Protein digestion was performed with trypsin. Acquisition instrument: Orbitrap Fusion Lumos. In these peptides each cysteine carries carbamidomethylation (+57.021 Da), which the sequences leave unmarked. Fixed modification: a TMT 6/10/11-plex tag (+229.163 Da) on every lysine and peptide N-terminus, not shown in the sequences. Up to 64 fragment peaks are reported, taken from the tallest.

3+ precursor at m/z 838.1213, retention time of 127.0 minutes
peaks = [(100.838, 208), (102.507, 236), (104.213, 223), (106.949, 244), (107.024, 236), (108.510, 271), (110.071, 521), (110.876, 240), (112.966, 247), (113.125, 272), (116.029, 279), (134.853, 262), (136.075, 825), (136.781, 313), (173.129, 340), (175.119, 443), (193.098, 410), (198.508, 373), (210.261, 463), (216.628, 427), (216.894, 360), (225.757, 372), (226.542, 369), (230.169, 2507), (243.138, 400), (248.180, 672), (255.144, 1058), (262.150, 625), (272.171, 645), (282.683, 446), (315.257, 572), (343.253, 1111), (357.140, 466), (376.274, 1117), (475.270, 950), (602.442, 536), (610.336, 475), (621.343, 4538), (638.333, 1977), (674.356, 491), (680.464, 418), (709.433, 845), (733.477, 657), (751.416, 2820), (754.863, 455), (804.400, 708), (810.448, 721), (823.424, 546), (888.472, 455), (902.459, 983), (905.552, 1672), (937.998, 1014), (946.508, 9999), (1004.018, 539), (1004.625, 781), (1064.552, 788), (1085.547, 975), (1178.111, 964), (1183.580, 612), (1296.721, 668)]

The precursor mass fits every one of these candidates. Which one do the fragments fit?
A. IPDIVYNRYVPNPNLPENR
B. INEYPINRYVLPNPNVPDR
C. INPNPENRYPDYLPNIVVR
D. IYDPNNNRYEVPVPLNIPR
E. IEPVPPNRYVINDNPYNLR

D. The b and y ions that match come to 3 for A, 3 for B, 3 for C, 15 for D and 3 for E.

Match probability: 99%
Peak identities: 946.508 (y(16) 2+), 621.343 (b(3)), 230.169 (cleaved tag), 905.552 (y(8)), 343.253 (b(1)), 255.144 (y(2)-NH3), 937.998 (y(16)-NH3 2+), 902.459 (b(13) 2+), 1085.547 (y(18) 2+), 709.433 (y(6)), 136.075 (imm(Y)), 1064.552 (b(16) 2+), 1004.625 (y(9)), 804.400 (b(11) 2+), 1296.721 (y(11)), 272.171 (y(2)), 315.257 (a(1)), 1004.018 (y(17) 2+), 754.863 (b(10) 2+), 175.119 (y(1))